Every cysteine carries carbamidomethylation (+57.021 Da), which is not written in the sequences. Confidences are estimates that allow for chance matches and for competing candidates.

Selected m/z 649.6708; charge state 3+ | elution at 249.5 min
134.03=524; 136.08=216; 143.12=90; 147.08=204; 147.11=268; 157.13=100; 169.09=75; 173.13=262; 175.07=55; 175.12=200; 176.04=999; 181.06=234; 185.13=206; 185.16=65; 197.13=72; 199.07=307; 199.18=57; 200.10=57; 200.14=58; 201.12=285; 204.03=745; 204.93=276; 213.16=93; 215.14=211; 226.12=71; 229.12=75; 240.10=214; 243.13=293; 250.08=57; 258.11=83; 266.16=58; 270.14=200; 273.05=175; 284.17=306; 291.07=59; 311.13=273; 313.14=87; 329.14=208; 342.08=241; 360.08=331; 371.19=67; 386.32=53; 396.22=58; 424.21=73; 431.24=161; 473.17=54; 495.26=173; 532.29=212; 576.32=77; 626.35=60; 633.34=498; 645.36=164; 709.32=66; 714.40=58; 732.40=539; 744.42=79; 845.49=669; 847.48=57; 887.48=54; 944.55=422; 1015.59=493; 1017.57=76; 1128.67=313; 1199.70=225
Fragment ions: 147.11 is y1 +K, 284.17 is y2 +H, 431.24 is y3 +F, 532.29 is y4 +T, 633.34 is y5 +T, 732.40 is y6 +V, 845.49 is y7 +L, 944.55 is y8 +V, 1015.59 is y9 +A, 1128.67 is y10 +L, 1199.70 is y11 +A, 266.16 is y2-H2O, 714.40 is y6-H2O, 311.13 is internal-EQA-H2O, 329.14 is internal-EQA, 371.19 is internal-LEQ
Assignment: (carb)-CSSLEQALAVLVTTFHK [99%]
Mods: carbamylation on the N-terminus; Monoisotopic mass: 1945.9931 Da; Intensity explained: 36%; Cleavages seen: 11 of 16; Source protein: Protein S100-A2 (S100A2, P29034); Residues: 3-19; Taxon: Homo sapiens; Stretches of unproven order: C1-Q6

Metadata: Material from Homo sapiens was analysed. Sample details: material: cell line; strain: JHOS4. The peptide ions were fragmented by HCD.